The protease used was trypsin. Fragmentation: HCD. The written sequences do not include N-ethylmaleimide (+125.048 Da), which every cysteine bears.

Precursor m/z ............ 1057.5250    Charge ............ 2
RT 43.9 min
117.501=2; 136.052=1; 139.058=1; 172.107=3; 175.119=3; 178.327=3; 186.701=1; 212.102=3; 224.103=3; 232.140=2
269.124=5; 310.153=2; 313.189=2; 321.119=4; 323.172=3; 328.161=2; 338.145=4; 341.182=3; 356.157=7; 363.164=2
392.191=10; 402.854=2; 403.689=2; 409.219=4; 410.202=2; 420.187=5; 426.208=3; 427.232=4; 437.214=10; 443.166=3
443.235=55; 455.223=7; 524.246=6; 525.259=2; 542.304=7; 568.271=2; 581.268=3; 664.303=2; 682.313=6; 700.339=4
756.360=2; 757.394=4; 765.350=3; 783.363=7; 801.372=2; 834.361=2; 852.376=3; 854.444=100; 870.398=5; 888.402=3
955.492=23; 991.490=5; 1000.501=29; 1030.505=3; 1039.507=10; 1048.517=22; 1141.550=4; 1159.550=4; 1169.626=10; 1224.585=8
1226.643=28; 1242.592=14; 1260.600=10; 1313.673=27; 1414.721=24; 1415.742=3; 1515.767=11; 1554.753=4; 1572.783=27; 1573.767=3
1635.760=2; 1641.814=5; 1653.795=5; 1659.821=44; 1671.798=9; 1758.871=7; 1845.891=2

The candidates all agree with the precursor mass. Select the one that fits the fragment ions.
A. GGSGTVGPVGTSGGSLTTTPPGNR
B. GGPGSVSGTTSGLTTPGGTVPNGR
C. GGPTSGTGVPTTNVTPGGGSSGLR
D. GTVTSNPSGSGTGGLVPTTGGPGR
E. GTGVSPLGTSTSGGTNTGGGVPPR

Option B: GGPGSVSGTTSGLTTPGGTVPNGR.

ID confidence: high, 99%
Interpreted peaks: 175.119 y1, 212.102 b3, 232.140 y2, 269.124 b4, 328.161 a5, 338.145 b5-H2O, 341.182 internal PGSV, 356.157 b5, 426.208 y4-NH3, 437.214 b6-H2O, 443.235 y4, 455.223 b6, 524.246 b7-H2O, 542.304 y5, 581.268 b8-H2O, 682.313 b9-H2O, 757.394 y8, 783.363 b10-H2O, 801.372 b10, 854.444 y9, 870.398 b11-H2O, 888.402 b11, 955.492 y10, 991.490 y22-H2O 2+, 1000.501 y22 2+, 1039.507 y11-NH3, 1048.517 prec-H2O 2+, 1141.550 b14-H2O, 1159.550 b14, 1169.626 y12, 1226.643 y13, 1242.592 b15-H2O, 1260.600 b15, 1313.673 y14, 1414.721 y15, 1515.767 y16, 1554.753 b19-H2O, 1572.783 y17, 1641.814 y18-H2O, 1653.795 b20-H2O, 1659.821 y18, 1671.798 b20, 1758.871 y19